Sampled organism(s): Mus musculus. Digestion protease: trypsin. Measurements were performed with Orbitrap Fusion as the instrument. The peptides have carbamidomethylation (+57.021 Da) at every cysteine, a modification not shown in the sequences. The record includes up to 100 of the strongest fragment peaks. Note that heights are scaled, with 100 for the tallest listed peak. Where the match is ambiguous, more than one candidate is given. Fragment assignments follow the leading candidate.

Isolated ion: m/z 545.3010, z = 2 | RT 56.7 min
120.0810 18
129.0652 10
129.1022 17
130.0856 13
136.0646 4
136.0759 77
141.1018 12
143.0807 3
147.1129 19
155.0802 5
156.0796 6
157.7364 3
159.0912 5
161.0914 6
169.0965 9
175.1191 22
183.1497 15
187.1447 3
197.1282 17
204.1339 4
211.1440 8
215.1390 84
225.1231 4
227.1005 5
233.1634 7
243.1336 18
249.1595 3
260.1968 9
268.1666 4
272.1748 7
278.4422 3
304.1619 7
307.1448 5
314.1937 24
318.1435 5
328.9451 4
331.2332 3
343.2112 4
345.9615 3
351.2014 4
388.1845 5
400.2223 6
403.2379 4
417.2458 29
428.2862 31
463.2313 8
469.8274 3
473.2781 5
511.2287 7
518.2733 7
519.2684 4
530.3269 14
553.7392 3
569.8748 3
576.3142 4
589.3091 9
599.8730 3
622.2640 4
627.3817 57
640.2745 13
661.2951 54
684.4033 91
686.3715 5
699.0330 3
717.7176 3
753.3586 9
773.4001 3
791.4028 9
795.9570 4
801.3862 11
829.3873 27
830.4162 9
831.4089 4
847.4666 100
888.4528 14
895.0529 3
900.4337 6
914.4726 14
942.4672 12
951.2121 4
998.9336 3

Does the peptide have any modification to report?
No reportable modification.

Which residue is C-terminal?
R, that is, arginine.

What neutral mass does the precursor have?
Multiplying (m/z − 1.00728) by 2 gives a neutral mass of 1088.587 Da.

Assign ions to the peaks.
- y1 +R, 175.12
- y2 +E, 304.16
- y3 +L, 417.25
- y4 +I, 530.33
- y5 +P, 627.38
- y5 2+, 314.19
- y6 +G, 684.40
- y7 +Y, 847.47
- b2 +EI, 243.13
- y3-NH3, 400.22
- b2-H2O, 225.12
- b3-H2O, 388.18
- a2, 215.14
- GP internal, 155.08
- PI-CO internal, 183.15
- PI internal, 211.14
- GPI internal, 268.17
- YGP internal, 318.14
- immonium Y, 136.08

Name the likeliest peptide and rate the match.
EIYGPILER, probability 0.99